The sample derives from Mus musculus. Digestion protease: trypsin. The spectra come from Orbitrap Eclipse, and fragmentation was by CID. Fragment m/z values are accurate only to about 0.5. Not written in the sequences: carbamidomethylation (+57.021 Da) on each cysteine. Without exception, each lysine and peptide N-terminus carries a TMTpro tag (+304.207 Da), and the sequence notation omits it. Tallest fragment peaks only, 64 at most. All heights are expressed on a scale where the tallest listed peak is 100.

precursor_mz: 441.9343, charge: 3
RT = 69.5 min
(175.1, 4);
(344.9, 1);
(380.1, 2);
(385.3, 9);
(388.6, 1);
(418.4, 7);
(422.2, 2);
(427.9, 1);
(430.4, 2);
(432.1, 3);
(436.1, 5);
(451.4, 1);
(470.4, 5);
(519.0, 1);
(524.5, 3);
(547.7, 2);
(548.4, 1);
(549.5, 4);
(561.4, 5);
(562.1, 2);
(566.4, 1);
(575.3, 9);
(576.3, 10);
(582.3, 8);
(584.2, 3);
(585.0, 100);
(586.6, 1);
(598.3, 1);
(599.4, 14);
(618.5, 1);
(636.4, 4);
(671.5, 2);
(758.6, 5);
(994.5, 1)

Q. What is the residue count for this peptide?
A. Residue count: 8.

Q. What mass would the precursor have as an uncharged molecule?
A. 1322.781 Da, calculated as (m/z − 1.00728) × 3.

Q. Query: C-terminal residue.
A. It is arginine (R).

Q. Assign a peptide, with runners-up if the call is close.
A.
* LMSFRPIR, 99%

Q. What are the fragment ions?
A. 175.1 [y1], 385.3 [y3], 418.4 [b1], 436.1 [precursor-H2O+++], 470.4 [b5++], 524.5 [y4-NH3], 549.5 [b2], 575.3 [b7++], 636.4 [b3], 671.5 [y5-NH3]

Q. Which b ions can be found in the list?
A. b1, b2, b3, b5 and b7.

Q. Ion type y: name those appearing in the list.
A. y1 and y3.

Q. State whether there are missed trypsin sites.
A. It has none.

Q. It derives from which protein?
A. Beta-crystallin B1 (Crybb1, Q9WVJ5), residues 134 to 141.